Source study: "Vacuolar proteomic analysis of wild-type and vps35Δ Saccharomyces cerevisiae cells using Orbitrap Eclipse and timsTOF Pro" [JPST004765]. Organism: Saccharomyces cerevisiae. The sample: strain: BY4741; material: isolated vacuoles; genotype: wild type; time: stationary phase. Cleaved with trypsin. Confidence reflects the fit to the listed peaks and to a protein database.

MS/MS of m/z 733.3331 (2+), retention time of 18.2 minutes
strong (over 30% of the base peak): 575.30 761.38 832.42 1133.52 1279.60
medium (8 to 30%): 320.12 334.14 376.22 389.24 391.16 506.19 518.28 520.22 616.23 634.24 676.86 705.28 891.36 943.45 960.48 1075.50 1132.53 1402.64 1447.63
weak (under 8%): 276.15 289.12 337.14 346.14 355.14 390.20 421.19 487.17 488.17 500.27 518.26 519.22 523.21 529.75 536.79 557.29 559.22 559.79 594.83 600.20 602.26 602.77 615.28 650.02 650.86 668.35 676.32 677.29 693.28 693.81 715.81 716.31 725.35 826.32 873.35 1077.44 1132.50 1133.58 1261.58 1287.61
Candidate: DAFGDQAWGELEK
Certainty: confident
Elemental formula: C65H92N16O23 | Calculated mass: 1464.6521 Da | Mass error: -0.3 ppm | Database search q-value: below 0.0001 | Protein: Glyoxylate reductase 1 (GOR1, P53839) | Protein positions: 13-25 | Organism: Saccharomyces cerevisiae | Order taken from the database: D1-A2, E12-K13
Peak labels:
- y2, 276.15
- internal FGD, 320.12
- b3, 334.14
- y3, 389.24
- b4, 391.16
- b5-H2O, 488.17
- y4-H2O, 500.27
- b5, 506.19
- y4, 518.28
- y9-NH3++, 529.75
- y5-H2O, 557.29
- y5, 575.30
- b6-H2O, 616.23
- b6, 634.24
- b7, 705.28
- y6, 761.38
- y7, 832.42
- b8-H2O, 873.35
- b8, 891.36
- y8-NH3, 943.45
- y8, 960.48
- y9, 1075.50
- b10, 1077.44
- y10, 1132.53
- y11-H2O, 1261.58
- y11, 1279.60